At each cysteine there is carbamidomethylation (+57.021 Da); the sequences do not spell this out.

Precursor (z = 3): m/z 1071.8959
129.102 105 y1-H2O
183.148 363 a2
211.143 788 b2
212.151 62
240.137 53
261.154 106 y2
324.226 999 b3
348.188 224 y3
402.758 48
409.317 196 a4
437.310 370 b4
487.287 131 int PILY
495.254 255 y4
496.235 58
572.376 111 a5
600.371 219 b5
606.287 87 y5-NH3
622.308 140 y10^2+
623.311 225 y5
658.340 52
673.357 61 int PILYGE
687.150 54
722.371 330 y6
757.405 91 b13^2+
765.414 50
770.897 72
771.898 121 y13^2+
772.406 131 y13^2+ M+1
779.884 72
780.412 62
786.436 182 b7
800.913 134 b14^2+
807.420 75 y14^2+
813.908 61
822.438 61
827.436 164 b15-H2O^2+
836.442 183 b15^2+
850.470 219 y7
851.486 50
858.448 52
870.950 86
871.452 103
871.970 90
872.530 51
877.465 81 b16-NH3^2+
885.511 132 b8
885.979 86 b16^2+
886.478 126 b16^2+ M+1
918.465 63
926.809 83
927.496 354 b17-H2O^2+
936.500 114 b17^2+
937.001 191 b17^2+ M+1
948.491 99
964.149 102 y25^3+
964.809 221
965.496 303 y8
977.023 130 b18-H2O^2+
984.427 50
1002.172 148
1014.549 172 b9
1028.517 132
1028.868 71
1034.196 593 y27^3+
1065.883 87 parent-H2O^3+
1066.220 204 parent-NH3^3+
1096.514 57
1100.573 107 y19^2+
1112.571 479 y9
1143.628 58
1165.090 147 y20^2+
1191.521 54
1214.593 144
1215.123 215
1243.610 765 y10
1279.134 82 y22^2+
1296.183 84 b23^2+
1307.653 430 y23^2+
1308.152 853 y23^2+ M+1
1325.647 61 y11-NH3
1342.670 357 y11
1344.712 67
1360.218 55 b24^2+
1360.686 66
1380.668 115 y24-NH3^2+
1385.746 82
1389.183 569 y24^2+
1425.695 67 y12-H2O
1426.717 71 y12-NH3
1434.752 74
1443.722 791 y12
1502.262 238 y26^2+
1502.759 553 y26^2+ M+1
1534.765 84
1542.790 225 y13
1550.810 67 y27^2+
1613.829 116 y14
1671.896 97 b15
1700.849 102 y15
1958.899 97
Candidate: IPILYGEVEKLEESAVTVMFDKVQFSNK
Chance of being right: 99%
Competing matches: none
Mods: none
Formula: C147H233N33O45S
Calculated mass: 3212.6679 Da
Matched intensity: 83%
From protein: Methionine adenosyltransferase 2 subunit beta (MAT2B, Q9NZL9)
Position in protein: 182-209
Taxon: Homo sapiens
Measured neutral mass: 3212.666 Da
Residues whose order the peaks leave open: K10-E13, N27-K28

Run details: Organism of origin: Homo sapiens. The proteins had been digested by trypsin. Ions fragmented via HCD.